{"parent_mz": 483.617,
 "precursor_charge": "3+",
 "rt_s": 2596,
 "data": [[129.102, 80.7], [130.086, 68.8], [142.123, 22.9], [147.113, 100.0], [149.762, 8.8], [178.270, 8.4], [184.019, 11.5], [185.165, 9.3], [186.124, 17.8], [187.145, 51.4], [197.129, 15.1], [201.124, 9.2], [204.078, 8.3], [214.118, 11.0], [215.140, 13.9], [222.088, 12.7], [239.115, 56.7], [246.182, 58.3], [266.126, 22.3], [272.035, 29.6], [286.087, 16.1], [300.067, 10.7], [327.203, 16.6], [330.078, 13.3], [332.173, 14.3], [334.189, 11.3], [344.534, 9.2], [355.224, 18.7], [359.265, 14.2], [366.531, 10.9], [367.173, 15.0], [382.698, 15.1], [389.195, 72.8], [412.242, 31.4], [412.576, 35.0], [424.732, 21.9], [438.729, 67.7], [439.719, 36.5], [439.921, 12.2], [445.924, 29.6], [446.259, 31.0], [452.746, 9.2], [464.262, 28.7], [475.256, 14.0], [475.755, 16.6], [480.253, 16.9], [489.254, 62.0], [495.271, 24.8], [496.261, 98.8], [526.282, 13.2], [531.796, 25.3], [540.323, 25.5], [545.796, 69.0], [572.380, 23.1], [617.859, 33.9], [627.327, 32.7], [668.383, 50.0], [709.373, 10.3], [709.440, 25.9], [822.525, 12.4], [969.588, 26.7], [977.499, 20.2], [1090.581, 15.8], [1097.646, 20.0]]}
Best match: ITHQFLHNVIVK
Reliability: secure
Lower-ranked matches: none
Modifications: none | Explained intensity: 65% | Cleavages seen: 11 of 11 | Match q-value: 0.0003 | Species: Plasmodium berghei | Order taken from the database: none
Matched peaks:
  129.102 y1-H2O
  130.086 y1-NH3
  147.113 y1
  186.124 internal-NV-CO
  187.145 a2
  197.129 b2-H2O
  214.118 internal-NV
  215.140 b2
  239.115 internal-TH
  246.182 y2
  266.126 internal-HQ
  327.203 internal-NVI
  334.189 b3-H2O
  355.224 y6++
  359.265 y3
  367.173 internal-THQ
  412.242 y10+++
  412.576 y10+++ isotope
  445.924 y11+++
  446.259 y11+++ isotope
  464.262 internal-LHNV
  480.253 b4
  496.261 b8++
  526.282 internal-HQFL
  545.796 b9++
  572.380 y5
  617.859 y10++
  627.327 b5
  668.383 y11++
  709.440 y6
  822.525 y7
  969.588 y8
  1090.581 b9
  1097.646 y9

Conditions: The sample was prepared from Plasmodium berghei ANKA. The sample: strain: ANKA. Digestion: trypsin. Run on Orbitrap Fusion Lumos.